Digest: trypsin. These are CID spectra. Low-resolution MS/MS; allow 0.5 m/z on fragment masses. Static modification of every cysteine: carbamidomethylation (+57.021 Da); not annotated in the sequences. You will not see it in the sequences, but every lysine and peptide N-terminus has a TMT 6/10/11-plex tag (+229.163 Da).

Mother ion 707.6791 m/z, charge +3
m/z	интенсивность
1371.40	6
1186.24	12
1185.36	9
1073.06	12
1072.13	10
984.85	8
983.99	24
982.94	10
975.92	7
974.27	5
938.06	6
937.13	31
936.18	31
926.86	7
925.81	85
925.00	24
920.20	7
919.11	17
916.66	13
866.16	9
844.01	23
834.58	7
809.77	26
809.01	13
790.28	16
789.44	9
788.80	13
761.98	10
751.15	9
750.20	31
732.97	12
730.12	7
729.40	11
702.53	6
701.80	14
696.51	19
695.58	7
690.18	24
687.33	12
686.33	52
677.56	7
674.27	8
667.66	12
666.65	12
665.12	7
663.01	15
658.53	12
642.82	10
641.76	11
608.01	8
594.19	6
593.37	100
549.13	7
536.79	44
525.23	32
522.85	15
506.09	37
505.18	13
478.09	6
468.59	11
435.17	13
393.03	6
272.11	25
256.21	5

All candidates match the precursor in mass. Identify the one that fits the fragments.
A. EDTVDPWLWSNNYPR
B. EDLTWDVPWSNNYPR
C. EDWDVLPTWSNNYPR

Answer: A, EDTVDPWLWSNNYPR. How many b and y ions match? 14 for A, 9 for B and 10 for C.

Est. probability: 0.99
Marked peaks:
  272.11 y2
  435.17 y3
  468.59 y7(2+)
  525.23 y8(2+)
  536.79 b7(2+)
  549.13 y4
  593.37 b8(2+)
  663.01 y5
  666.65 y10(2+)
  674.27 b4
  686.33 b9(2+)
  701.80 prec-18(3+)
  730.12 b10(2+)
  750.20 y6
  751.15 y6 13C
  789.44 b5
  844.01 b12(2+)
  925.81 b13(2+)
  936.18 y7
  1185.36 b8
  1371.40 b9